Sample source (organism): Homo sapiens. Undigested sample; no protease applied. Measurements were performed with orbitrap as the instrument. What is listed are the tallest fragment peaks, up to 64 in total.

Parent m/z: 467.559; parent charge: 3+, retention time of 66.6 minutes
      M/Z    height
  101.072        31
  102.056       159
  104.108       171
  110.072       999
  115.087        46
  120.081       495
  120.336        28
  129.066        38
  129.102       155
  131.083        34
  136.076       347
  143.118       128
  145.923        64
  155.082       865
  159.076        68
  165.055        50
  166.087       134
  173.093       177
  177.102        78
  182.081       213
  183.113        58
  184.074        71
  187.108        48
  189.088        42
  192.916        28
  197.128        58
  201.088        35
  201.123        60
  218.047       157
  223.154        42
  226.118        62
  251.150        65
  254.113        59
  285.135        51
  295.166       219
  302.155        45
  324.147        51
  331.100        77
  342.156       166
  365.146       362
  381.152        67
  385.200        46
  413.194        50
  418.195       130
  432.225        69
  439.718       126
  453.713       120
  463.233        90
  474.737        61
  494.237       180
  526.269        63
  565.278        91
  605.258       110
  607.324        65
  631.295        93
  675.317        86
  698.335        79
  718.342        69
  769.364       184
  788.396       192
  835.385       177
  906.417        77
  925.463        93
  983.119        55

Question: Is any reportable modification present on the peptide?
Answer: No modification to report.

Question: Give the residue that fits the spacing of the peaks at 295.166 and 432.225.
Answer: Gap 137.059: histidine (H), residue mass 137.059.

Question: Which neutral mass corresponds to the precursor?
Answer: Result 1399.655 Da; calc: (m/z − 1.00728) × 3.

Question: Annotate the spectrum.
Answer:
182.081 y1 +Y
295.166 y2 +L
432.225 y3 +H
675.317 y5 +NE
788.396 y6 +L
925.463 y7 +H
463.233 y7++
565.278 y9++ +GF
201.088 b2 +EA
254.113 b3-H2O
102.056 a1
173.093 a2
342.156 internal GFH
381.152 internal NEH
413.194 internal AGFH
494.237 internal HLNE
110.072 imm. H
120.081 imm. F
136.076 imm. Y

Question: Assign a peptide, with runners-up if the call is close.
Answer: EAAGFHLNEHLY
Certainty: confident

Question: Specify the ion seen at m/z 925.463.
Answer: Assignment for m/z 925.463: y7, i.e. the last 7 residues (HLNEHLY), charge 1+.

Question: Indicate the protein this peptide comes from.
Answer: Calpain small subunit 1 (CAPNS1, P04632), residues 199 to 210.